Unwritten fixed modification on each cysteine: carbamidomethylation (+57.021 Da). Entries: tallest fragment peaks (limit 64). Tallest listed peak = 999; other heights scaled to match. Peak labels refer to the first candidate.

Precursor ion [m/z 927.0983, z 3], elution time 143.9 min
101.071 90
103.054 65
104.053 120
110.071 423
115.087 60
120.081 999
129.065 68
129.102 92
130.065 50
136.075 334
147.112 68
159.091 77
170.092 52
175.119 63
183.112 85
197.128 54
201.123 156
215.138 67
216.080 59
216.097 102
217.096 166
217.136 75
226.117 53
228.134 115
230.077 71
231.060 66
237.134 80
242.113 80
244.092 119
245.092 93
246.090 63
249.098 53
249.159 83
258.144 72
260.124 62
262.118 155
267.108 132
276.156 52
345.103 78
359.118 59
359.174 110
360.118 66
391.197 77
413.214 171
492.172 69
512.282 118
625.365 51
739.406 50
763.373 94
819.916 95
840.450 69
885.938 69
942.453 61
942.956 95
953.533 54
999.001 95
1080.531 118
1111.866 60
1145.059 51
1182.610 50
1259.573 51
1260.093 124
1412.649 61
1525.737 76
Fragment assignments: 147.112 = y1, 276.156 = y2, 413.214 = y3, 512.282 = y4, 625.365 = y5, 739.406 = y6, 840.450 = y7, 953.533 = y8, 1182.610 = y11, 1412.649 = y13, 1525.737 = y14, 763.373 = y14++, 819.916 = y15++, 942.453 = y17++, 999.001 = y18++, 1080.531 = y19++, 1259.573 = y22++, 262.118 = b2, 492.172 = b4, 129.102 = y1-H2O, 258.144 = y2-H2O, 245.092 = b2-NH3, 360.118 = b3-NH3, 197.128 = int(LT-H2O), 215.138 = int(LT), 216.097 = int(TN), 228.134 = int(LN), 230.077 = int(ND), 231.060 = int(DD), 237.134 = int(VH), 244.092 = int(DQ), 246.090 = int(NM), 249.098 = int(HE-H2O), 267.108 = int(HE), 345.103 = int(NDD), 359.118 = int(DDQ), 359.174 = int(LNM), 391.197 = int(YLN), 101.071 = immonium Q, 104.053 = immonium M, 110.071 = immonium H, 120.081 = immonium F, 136.075 = immonium Y, 942.956 = y17++ iso1
Best hit: FNDDQYLNMILDDGGDLTNIVHEK (99%)
Chemical formula: C120H183N31O43S | Calculated monoisotopic mass: 2778.2807 Da | Mass error: -2.7 ppm | Bond coverage: 17 of 23 | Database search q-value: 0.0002 | Observed mass: 2778.273 Da

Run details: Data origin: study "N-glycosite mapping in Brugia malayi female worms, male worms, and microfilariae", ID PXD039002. Origin (species): Brugia malayi. Sample conditions: material: microfilariae; time: microfilariae; treatment: PNGase F deglycosylation in 18O water; extract: total tryptic peptides (no enrichment). Enzymatic digestion was performed using trypsin. Mass spectrometer Q Exactive, fragmentation HCD.